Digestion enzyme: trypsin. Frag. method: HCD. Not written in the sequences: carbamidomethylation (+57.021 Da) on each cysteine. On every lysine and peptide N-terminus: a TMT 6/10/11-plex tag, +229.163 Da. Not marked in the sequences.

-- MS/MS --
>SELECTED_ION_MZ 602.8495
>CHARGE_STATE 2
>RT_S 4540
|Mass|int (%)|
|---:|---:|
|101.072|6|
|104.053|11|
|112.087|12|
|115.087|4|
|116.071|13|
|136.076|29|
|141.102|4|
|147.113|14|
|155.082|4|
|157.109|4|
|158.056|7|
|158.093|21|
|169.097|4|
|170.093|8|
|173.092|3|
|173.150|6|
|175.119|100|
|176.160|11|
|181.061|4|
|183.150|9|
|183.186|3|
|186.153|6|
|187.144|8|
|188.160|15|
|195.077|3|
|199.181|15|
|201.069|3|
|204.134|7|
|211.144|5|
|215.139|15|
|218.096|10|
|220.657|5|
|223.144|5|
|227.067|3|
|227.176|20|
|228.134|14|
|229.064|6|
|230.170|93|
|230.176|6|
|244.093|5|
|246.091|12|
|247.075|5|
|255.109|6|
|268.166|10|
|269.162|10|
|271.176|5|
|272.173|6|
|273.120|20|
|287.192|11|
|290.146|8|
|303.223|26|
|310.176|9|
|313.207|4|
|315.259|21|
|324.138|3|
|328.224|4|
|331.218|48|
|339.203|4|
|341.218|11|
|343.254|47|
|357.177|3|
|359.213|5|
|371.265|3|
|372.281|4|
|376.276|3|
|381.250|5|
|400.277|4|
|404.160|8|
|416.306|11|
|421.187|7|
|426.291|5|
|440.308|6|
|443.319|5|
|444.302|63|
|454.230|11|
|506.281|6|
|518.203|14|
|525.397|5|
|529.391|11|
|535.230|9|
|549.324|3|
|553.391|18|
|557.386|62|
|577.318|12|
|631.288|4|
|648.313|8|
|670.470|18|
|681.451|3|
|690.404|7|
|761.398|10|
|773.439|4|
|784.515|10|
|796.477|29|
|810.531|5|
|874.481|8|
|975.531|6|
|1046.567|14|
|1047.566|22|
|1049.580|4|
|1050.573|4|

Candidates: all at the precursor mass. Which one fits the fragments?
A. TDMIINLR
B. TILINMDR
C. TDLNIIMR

Answer B: TILINMDR.

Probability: 0.99
Fragment matches:
- M immonium, 104.053
- R-NH3 immonium, 112.087
- y1-H2O, 157.109
- y1-NH3, 158.093
- y1, 175.119
- tag ion, 230.170
- y2-NH3, 273.120
- y2, 290.146
- a1, 303.223
- b1, 331.218
- internal LIN, 341.218
- y3-NH3, 404.160
- a2, 416.306
- y3, 421.187
- b2-H2O, 426.291
- b2, 444.302
- y4-NH3, 518.203
- a3, 529.391
- y4, 535.230
- b3, 557.386
- y5-NH3, 631.288
- y5, 648.313
- b4, 670.470
- y6, 761.398
- b5, 784.515
- y7, 874.481